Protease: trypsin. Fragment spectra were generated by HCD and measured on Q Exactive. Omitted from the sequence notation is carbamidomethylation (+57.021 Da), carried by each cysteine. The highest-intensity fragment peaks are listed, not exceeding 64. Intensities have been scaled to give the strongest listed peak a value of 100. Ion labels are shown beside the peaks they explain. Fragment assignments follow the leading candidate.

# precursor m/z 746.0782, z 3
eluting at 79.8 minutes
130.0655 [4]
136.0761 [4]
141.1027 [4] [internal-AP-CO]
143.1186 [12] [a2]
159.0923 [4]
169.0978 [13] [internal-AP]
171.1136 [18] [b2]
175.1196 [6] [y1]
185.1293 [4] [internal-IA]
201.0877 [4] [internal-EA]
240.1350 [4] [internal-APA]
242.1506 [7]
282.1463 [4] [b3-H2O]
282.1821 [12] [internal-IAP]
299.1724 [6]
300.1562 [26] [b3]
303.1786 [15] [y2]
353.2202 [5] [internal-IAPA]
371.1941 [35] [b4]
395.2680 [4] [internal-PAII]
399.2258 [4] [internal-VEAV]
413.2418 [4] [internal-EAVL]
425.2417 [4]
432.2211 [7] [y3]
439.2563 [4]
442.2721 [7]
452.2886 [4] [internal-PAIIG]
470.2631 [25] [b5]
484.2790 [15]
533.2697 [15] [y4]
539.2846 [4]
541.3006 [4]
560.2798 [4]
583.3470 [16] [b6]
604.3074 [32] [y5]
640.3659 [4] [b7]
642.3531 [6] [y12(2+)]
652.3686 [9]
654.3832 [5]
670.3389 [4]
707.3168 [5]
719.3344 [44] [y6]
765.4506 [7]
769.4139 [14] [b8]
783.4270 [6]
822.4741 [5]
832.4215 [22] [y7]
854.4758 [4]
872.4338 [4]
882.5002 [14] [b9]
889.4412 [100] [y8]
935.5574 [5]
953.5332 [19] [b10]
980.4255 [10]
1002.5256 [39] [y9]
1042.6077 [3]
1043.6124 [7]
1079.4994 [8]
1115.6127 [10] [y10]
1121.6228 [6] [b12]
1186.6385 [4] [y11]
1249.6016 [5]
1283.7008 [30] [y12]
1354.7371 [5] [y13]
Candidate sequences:
* AVEAVLGEIAPAIIGIDATEQR, probability 0.99
Precursor error: +0.8 ppm
Matched intensity: 79%
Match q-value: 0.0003
Observed mass: 2235.213 Da
Residues whose order the peaks leave open: A1-V2
Probably co-isolated: LQGIVSWGSGCAQK (2+, m/z 745.88): b2 at 242.1506, b3 at 299.1724, y7 at 707.3168, y9 at 980.4255, y10 at 1079.4994, y12 at 1249.6016